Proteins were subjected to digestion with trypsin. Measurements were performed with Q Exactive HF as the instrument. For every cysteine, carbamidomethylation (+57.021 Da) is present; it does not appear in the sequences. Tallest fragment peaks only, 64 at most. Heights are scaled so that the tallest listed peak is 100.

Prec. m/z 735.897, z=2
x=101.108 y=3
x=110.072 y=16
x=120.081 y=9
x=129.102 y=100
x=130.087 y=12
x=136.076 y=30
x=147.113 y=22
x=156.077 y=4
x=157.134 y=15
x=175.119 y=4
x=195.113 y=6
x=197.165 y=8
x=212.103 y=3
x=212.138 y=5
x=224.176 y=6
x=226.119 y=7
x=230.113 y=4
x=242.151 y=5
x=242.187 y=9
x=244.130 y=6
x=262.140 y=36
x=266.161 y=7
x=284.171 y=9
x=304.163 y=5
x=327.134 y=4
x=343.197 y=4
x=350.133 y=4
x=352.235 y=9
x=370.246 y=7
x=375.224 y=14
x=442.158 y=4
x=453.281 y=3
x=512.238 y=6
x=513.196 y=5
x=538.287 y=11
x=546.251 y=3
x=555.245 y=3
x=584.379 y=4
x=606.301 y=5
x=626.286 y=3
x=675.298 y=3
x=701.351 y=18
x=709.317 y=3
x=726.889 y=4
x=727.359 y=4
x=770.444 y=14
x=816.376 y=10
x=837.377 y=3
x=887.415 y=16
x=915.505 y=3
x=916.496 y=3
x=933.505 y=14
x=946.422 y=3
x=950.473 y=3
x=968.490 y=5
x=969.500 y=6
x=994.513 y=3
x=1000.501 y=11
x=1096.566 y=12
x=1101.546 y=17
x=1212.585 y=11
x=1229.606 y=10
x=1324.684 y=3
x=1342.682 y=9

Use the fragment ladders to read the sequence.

The precursor is at m/z 735.897, its charge is 2+, and its neutral mass is 1469.779 Da.

y series (read from the C-terminus; start 19.018, water plus a proton):
y1 147.113: +128.095 = K
y2 262.140: +115.027 = D
y3 375.224: +113.084 = L/I
y4 538.287: +163.063 = Y
y5 701.351: +163.064 = Y
y6 816.376: +115.025 = D
y7 887.415: +71.039 = A
y8 1000.501: +113.086 = L/I
y9 1101.546: +101.045 = T
y10 1229.606: +128.060 = Q
y11 1342.682: +113.076 = L/I
Step from the last y ion to MH+: 128.10 = K

The b ladder begins at 1.007 (a proton) and is read from the N-terminus:
b2 242.187: +241.180 = a gap that fits K + L/I (order open)
b3 370.246: +128.059 = Q
b5 584.379: +214.133 = a gap that fits L/I + T (order open)
b ion 770.444: +186.065 = a gap that fits W, or A + D, or E + G (order open)
b ion 933.505: +163.061 = Y
b ion 1096.566: +163.061 = Y
b ion 1324.684: +228.118 = a gap that fits D + L/I, or E + V (order open)
What remains between the final b ion and the whole peptide (MH+, less water)? 128.09 = K

This spectrum was matched to KLQTLADYYIDK, which has a computed mass of 1469.777 Da. These steps cannot tell L from I.

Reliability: 0.99
Peaks accounted for: 129.102 is y(1)-H2O, 262.140 is y(2), 136.076 is Y immonium, 147.113 is y(1), 701.351 is y(5), 1101.546 is y(9), 887.415 is y(7), 375.224 is y(3), 933.505 is b(8), 770.444 is b(7), 130.087 is y(1)-NH3, 1096.566 is b(9), 1000.501 is y(8), 1212.585 is y(10)-NH3, 538.287 is y(4), 816.376 is y(6), 1229.606 is y(10), 242.187 is b(2), 1342.682 is y(11), 352.235 is b(3)-H2O, 370.246 is b(3), 244.130 is y(2)-H2O, 224.176 is b(2)-H2O, 606.301 is y(10)-H2O^2, 513.196 is ADYY internal, 242.151 is LQ internal, 343.197 is LQT internal, 327.134 is YY internal, 350.133 is ADY internal, 230.113 is QT internal, 442.158 is DYY internal, 584.379 is b(5), 726.889 is parent-H2O^2, 1324.684 is b(11), 555.245 is DYYI internal, 101.108 is a(1), 453.281 is b(4)-H2O, 212.103 is QT-H2O internal